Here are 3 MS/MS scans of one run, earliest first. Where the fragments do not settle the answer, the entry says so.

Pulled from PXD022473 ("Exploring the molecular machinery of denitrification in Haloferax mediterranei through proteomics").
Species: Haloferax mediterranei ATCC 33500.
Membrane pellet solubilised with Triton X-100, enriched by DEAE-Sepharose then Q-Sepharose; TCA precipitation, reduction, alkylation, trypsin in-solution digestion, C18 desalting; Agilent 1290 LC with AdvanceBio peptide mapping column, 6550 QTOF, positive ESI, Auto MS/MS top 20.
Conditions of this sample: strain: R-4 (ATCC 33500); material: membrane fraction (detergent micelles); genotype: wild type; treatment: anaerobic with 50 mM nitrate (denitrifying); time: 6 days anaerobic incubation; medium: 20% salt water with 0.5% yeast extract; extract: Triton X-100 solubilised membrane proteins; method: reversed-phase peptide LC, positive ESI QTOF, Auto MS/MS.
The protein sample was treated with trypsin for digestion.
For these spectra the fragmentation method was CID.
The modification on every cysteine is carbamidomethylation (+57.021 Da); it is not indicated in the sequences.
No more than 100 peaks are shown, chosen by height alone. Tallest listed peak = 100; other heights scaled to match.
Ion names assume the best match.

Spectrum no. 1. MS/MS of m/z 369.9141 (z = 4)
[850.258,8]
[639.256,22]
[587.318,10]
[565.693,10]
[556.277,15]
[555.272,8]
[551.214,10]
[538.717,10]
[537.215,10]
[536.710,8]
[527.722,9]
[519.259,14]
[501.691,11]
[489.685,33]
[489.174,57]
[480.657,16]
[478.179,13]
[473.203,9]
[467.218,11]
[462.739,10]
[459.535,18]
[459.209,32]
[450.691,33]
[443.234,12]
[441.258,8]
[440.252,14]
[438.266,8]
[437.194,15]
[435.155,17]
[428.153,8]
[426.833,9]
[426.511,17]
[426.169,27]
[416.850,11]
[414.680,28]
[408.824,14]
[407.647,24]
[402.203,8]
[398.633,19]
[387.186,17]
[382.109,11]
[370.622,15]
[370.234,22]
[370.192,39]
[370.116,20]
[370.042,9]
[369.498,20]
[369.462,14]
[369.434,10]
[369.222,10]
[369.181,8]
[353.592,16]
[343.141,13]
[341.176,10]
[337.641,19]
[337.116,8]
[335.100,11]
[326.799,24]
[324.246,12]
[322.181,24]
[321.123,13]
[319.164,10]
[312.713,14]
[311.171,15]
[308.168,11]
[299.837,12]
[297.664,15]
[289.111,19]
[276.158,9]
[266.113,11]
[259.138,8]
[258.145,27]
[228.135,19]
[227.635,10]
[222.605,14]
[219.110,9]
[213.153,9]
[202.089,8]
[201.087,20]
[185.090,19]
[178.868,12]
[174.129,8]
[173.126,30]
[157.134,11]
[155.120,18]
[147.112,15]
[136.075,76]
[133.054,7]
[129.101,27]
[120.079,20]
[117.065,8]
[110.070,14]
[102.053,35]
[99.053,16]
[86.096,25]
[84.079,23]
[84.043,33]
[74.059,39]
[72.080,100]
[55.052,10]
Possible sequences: unknown

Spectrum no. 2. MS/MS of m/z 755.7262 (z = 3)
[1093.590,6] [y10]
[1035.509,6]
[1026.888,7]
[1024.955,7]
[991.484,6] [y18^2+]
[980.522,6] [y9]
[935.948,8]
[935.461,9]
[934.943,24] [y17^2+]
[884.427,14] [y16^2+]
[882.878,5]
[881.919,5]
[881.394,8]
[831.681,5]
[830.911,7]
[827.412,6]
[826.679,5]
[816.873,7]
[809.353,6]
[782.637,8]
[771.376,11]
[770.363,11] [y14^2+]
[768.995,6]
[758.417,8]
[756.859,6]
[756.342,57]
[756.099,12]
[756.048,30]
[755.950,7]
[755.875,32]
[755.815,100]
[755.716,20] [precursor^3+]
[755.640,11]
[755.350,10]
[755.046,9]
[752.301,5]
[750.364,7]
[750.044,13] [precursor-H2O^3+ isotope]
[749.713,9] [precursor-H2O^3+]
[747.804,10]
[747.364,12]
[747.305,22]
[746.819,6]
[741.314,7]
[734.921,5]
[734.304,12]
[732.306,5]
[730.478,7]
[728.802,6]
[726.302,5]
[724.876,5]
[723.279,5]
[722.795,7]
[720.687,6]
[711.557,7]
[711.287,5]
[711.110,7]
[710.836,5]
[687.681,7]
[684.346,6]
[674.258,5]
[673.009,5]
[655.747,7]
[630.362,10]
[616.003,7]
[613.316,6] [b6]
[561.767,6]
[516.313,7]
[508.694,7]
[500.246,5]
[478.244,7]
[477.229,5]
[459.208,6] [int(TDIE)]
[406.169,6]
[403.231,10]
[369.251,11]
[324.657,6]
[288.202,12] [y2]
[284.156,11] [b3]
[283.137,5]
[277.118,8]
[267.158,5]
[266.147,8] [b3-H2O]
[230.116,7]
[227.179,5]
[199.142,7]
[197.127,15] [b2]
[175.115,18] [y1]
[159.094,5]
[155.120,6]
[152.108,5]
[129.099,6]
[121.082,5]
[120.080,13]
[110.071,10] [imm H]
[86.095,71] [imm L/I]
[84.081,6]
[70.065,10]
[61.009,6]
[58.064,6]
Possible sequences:
1. [+26.0157]-LGSLTDIEDSDLGHVDAVNIR | 0.35
2. anything else | 0.65

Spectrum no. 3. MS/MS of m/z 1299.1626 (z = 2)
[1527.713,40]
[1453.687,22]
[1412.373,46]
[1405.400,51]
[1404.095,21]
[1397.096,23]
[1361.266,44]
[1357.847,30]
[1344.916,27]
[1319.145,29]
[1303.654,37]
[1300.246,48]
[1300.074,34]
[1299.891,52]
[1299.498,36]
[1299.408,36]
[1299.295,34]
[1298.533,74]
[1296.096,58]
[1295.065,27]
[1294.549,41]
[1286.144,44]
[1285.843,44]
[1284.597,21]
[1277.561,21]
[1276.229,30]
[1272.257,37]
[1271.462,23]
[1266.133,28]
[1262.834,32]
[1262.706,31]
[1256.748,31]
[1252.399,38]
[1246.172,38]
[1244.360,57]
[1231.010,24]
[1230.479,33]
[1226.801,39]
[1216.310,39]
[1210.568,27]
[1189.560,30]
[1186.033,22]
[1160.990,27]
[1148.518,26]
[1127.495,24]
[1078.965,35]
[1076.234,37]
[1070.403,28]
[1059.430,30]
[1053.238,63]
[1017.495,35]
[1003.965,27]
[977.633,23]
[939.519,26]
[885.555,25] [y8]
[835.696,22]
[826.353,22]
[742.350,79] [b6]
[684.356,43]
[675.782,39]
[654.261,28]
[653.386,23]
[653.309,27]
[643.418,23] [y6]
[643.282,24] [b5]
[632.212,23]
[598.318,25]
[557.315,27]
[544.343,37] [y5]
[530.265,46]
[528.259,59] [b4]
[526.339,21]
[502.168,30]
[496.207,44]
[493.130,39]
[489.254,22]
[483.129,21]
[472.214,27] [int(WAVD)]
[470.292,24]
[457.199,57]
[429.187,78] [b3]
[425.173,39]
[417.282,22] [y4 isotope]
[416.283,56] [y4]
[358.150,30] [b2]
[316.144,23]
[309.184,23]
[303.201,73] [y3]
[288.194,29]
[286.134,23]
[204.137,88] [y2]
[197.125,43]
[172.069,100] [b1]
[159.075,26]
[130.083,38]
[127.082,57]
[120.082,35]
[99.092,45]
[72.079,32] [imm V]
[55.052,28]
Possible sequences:
1. [+43.0058]-QWAVDVLDEENELQEIVQLVGK | 0.90